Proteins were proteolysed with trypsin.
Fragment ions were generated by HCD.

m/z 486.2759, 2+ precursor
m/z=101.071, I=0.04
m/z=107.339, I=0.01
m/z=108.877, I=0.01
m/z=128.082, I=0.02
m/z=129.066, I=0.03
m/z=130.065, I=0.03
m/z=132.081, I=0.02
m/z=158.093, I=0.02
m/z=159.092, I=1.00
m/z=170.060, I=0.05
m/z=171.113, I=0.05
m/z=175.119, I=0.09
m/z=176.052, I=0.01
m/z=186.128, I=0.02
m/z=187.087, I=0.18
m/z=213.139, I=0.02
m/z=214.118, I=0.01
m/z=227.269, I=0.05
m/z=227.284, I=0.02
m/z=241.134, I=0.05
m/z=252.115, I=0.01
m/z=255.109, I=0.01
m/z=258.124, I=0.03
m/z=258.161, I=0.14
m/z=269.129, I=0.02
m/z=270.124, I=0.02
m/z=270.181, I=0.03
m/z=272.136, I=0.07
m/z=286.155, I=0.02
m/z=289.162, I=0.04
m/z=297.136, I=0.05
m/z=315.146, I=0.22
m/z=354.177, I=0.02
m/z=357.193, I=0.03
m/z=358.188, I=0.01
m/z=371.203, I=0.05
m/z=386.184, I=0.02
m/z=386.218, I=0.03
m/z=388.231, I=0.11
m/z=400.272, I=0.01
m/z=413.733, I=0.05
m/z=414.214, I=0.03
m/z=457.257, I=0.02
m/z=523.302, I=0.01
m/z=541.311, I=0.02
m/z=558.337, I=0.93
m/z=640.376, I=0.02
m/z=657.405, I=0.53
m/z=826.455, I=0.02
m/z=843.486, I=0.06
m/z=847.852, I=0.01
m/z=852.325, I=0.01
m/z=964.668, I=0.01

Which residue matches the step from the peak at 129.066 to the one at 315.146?
The match is tryptophan (W): gap 186.080, residue mass 186.079.

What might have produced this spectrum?
GAWVAVVNR
Assignment confidence: 99%

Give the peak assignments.
m/z 175.119: y1+
m/z 289.162: y2+
m/z 388.231: y3+
m/z 558.337: y5+
m/z 657.405: y6+
m/z 843.486: y7+
m/z 129.066: b2+
m/z 315.146: b3+
m/z 414.214: b4+
m/z 158.093: y1-NH3+
m/z 272.136: y2-NH3+
m/z 371.203: y3-NH3+
m/z 541.311: y5-NH3+
m/z 640.376: y6-NH3+
m/z 826.455: y7-NH3+
m/z 413.733: y7-NH3++
m/z 297.136: b3-H2O+
m/z 101.071: a2+
m/z 386.218: a4+
m/z 171.113: internal VA
m/z 214.118: internal VN
m/z 258.124: internal AW
m/z 258.161: internal WV-CO
m/z 270.181: internal VAV
m/z 286.155: internal WV
m/z 357.193: internal AWV
m/z 159.092: immonium W